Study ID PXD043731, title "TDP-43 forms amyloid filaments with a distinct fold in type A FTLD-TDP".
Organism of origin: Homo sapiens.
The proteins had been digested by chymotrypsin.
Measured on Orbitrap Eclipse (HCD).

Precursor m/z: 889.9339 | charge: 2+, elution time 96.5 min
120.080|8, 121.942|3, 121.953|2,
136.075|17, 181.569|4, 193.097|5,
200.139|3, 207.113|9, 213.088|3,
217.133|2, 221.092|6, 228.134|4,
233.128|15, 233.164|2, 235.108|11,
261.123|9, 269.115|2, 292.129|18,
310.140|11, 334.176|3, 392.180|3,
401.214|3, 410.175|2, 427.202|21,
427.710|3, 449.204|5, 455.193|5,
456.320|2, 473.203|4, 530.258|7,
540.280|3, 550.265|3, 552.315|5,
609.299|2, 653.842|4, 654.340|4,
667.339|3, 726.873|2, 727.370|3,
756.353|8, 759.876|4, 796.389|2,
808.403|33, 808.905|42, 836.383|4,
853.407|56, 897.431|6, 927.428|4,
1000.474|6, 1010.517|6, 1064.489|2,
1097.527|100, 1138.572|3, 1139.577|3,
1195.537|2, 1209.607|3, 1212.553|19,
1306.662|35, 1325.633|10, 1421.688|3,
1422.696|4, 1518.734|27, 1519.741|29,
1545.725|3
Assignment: YPPDPAQLTEDITRY
Confidence: very high, 99%
Modified residues: none
Chemical formula: C80H119N19O27
Mass error: +0.5 ppm
Bonds covered: 11 of 14
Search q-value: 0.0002
Residues whose order the peaks leave open: I12-Y15
Assignments:
- imm(Y), 136.08
- a2+, 233.13
- b2+, 261.12
- int. PPD, 310.14
- b4-H2O+, 455.19
- b4+, 473.20
- y4+, 552.32
- y11++, 653.84
- y11++ 13C, 654.34
- y5+, 667.34
- y13++, 759.88
- y6+, 796.39
- y14++, 808.40
- y14++ 13C, 808.91
- y7+, 897.43
- y8+, 1010.52
- y9+, 1138.57
- y9+ 13C, 1139.58
- y10+, 1209.61
- y11+, 1306.66
- y12+, 1421.69
- y12+ 13C, 1422.70
- y13+, 1518.73
- y13+ 13C, 1519.74